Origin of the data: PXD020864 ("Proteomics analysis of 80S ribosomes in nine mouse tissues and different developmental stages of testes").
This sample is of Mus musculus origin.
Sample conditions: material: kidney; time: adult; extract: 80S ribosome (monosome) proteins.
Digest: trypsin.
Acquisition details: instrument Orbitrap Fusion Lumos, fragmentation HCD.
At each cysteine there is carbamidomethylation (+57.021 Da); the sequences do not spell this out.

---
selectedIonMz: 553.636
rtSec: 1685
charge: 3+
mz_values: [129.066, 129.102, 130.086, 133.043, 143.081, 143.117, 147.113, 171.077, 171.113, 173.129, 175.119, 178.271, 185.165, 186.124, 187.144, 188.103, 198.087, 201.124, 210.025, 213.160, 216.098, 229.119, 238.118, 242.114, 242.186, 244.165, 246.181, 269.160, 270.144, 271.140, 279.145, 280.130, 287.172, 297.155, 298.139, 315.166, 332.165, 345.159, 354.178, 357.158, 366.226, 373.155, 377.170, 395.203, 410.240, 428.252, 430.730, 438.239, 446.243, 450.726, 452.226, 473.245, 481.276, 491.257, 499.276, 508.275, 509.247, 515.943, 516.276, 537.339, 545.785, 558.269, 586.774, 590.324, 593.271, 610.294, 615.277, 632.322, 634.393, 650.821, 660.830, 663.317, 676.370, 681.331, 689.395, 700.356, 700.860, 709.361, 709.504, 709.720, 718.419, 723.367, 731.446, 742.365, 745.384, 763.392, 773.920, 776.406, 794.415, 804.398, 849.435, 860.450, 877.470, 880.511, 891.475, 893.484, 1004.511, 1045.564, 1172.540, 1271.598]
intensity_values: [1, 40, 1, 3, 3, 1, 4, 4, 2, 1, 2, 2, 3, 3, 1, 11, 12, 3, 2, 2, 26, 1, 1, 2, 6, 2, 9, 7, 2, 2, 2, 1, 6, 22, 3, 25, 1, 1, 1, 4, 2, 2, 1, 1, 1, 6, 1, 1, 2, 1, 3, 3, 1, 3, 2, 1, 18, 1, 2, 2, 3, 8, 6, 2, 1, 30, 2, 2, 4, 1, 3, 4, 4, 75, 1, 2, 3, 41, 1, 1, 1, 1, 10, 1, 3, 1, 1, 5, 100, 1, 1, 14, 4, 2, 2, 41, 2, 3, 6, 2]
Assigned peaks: y1-H2O (129.102); y1-NH3 (130.086); y1 (147.113); b2 (242.186); y2 (246.181); y8²⁺ (430.730); y14³⁺ (473.245); y4 (508.275); y15³⁺ (515.943); y15³⁺ iso1 (516.276); y12²⁺ (632.322); y13²⁺ (660.830); y6 (676.370); y14-H2O²⁺ (700.356); y14-H2O²⁺ iso1 (700.860); y14²⁺ (709.361); y7-H2O (745.384); y7 (763.392); y8 (860.450); y10 (1045.564)
Candidate sequences:
* IKPGSMGKPSPAFDVK (fairly confident, 90%)
PTMs: none | Matched intensity: 21% | Bonds covered: 11 of 15 | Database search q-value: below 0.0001 | Organism: Mus musculus | Precursor neutral mass: 1657.886 Da | Residues the ladder does not order: S5-M6, G7-K8, P11-A12, F13-D14